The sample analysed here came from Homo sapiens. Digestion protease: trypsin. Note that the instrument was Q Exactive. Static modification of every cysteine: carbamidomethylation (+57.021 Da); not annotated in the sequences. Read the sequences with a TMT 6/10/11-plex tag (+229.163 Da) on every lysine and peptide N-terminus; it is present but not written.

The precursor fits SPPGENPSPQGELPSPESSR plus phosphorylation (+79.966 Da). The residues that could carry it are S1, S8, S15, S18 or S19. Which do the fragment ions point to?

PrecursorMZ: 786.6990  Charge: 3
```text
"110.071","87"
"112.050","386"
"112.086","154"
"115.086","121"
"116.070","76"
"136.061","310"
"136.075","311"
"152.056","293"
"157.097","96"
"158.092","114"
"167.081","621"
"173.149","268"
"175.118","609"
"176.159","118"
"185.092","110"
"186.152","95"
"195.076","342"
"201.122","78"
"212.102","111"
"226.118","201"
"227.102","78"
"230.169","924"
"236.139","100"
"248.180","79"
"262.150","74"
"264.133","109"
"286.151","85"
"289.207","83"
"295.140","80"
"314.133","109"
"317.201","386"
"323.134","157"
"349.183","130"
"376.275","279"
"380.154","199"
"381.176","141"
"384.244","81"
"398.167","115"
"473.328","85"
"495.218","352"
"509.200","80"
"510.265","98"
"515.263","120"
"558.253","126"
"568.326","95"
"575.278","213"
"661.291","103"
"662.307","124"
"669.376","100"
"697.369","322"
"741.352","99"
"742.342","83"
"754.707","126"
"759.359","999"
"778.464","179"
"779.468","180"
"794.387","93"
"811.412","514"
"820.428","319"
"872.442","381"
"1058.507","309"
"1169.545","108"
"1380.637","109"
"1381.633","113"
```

When tested against b1 at 317.201, b5 at 697.369 and b6 at 811.412, the placement at S8 holds and the placement at S1 does not. The modification must be on S8, not on S15, to fit y7 at 759.359, y8 at 872.442 and y10 at 1058.507. Agreement with y7 at 759.359, y8 at 872.442 and y10 at 1058.507 is found for S8 but not for S18. Modified at S8: SPPGENPS[+79.9663]PQGELPSPESSR.

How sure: near certain, 99%
Assigned peaks:
112.086: immonium R-NH3
158.092: y1-NH3
175.118: y1
230.169: cleaved tag
262.150: y2
289.207: a1
314.133: SPE internal
317.201: b1
349.183: y3
381.176: PPGE internal
398.167: PGEN internal
495.218: PPGEN internal
558.253: y5-NH3
568.326: b4
575.278: y5
662.307: y6
669.376: a5
697.369: b5
741.352: y7-H2O
759.359: y7
794.387: b6-NH3
811.412: b6
872.442: y8
1058.507: y10
1169.545: y11-NH3